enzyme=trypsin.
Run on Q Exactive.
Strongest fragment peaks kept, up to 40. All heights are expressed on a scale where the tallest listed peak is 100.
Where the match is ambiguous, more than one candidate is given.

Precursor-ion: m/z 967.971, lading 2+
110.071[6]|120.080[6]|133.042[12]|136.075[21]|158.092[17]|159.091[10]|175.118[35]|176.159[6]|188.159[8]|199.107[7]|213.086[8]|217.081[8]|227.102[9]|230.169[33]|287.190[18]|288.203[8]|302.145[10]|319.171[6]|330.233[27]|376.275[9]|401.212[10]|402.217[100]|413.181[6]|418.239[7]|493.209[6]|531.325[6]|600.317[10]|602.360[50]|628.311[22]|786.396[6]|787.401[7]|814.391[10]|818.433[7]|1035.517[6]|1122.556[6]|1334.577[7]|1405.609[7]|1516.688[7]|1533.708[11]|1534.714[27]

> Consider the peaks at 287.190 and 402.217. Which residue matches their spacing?
The residue mass of aspartate (D) is 115.027, which matches the gap of 115.027.

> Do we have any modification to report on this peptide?
Yes, report a TMT 6/10/11-plex tag on the N-terminus.

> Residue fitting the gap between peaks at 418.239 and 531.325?
The step is 113.086; leucine or isoleucine (L/I) has residue mass 113.084 and matches it.

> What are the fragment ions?
175.12 y1; 319.17 y3; 418.24 y4; 531.33 y5; 602.36 y6; 818.43 y8; 1533.71 y14; 287.19 b1; 402.22 b2; 628.31 b4; 814.39 b5; 158.09 y1-NH3; 302.15 y3-NH3; 401.21 y4-NH3; 1516.69 y14-NH3; 600.32 a4; 786.40 a5; 199.11 internal-PE-CO; 213.09 internal-DP; 217.08 internal-SE; 227.10 internal-PE; 413.18 internal-PEW; 159.09 immonium W; 230.17 tag ion

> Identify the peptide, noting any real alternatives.
[+229.1629]-GDPEWSSETDALVGSR [very strong, 99%]

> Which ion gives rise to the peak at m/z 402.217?
The peak at m/z 402.217 is assigned to b2, which represents the first 2 residues (GD), charge 1+.

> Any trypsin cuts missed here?
Zero missed sites.